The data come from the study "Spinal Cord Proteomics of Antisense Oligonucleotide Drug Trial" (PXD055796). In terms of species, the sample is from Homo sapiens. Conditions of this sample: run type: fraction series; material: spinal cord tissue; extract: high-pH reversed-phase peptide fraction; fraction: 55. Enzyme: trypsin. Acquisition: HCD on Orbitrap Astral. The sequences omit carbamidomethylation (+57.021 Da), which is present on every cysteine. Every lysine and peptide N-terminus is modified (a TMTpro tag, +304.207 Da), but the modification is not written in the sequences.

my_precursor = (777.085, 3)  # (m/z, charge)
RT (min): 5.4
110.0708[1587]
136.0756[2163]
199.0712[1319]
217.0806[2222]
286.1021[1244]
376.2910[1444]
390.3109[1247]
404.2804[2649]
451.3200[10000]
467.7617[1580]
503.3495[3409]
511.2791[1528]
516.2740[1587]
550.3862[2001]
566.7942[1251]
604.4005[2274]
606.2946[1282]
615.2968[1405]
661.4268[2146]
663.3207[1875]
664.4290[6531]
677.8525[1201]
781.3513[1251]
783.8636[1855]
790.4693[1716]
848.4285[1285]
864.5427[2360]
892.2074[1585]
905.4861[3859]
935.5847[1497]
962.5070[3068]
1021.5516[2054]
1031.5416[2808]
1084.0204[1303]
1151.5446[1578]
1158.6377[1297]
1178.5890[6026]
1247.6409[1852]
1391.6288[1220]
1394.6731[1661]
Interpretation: VVTGEDGSESEATVNVK
Match confidence: 99%
Alternative assignments: n/a
Mods: only the fixed ones | Chemical formula: C86[13C]14H167N21[15N]4O37 | Monoisotopic mass: 2328.2306 Da | Matched intensity: 63% | Bond coverage: 13 of 16 | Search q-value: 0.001 | Source protein: Neural cell adhesion molecule 1 (NCAM1, P13591) | Protein positions: 97-113 | Taxon: Homo sapiens | Observed mass: 2328.233 Da
Ion assignments:
110.0708[1587] (unassigned)
136.0756[2163] (unassigned)
199.0712[1319] (int. SE-H2O)
217.0806[2222] (int. SE)
286.1021[1244] (unassigned)
376.2910[1444] (a1)
390.3109[1247] (unassigned)
404.2804[2649] (b1)
451.3200[10000] (y1)
467.7617[1580] (unassigned)
503.3495[3409] (b2)
511.2791[1528] (unassigned)
516.2740[1587] (unassigned)
550.3862[2001] (y2)
566.7942[1251] (unassigned)
604.4005[2274] (b3)
606.2946[1282] (unassigned)
615.2968[1405] (unassigned)
661.4268[2146] (b4)
663.3207[1875] (unassigned)
664.4290[6531] (y3)
677.8525[1201] (unassigned)
781.3513[1251] (unassigned)
783.8636[1855] (unassigned)
790.4693[1716] (b5)
848.4285[1285] (unassigned)
864.5427[2360] (y5)
892.2074[1585] (unassigned)
905.4861[3859] (b6)
935.5847[1497] (y6)
962.5070[3068] (b7)
1021.5516[2054] (unassigned)
1031.5416[2808] (b8-H2O)
1084.0204[1303] (unassigned)
1151.5446[1578] (unassigned)
1158.6377[1297] (unassigned)
1178.5890[6026] (b9)
1247.6409[1852] (unassigned)
1391.6288[1220] (unassigned)
1394.6731[1661] (b11)